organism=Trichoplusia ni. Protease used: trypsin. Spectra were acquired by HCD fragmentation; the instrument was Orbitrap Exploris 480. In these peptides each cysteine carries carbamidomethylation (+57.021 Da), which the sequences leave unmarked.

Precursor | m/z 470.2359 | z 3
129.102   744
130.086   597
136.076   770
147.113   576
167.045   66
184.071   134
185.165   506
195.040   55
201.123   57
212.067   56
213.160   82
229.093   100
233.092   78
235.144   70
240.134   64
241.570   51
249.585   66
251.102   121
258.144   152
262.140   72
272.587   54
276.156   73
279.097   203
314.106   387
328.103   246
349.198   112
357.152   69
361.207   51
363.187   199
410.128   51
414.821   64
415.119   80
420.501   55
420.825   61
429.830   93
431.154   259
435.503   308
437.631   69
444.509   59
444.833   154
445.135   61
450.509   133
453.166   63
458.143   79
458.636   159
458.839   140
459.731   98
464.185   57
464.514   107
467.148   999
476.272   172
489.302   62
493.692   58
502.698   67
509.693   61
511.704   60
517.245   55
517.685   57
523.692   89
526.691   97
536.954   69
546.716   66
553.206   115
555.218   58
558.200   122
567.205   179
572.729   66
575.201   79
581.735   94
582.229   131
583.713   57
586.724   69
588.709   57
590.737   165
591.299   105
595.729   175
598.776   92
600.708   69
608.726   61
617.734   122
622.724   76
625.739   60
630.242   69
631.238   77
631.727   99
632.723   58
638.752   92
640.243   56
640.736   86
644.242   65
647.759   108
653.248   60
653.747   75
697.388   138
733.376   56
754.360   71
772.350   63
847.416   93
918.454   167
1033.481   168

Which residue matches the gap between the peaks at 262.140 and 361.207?
A difference of 99.067 is observed; it matches valine (V), residue mass 99.068.

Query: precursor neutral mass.
1407.686 Da [(m/z − 1.00728) × 3].

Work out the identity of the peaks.
147.113: y1+ +K | 262.140: y2+ +D | 361.207: y3+ +V | 489.302: y4+ +K | 733.376: y6+ +ED | 847.416: y7+ +N | 918.454: y8+ +A | 459.731: y8++ | 1033.481: y9+ +D | 517.245: y9++ | 598.776: y10++ +Y | 213.160: b2+ +LV | 129.102: y1-H2O+ | 130.086: y1-NH3+ | 185.165: a2+ | 136.076: immonium Y

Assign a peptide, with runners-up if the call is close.
LVYDANEDKVDK - 99%

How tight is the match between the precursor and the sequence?
Compared with the calculated m/z (470.2367), the error amounts to -1.6 ppm.

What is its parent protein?
EIF-2-alpha kinase activator GCN1 (LOC113504678, A0A7E5WRW0), residues 2570 to 2581.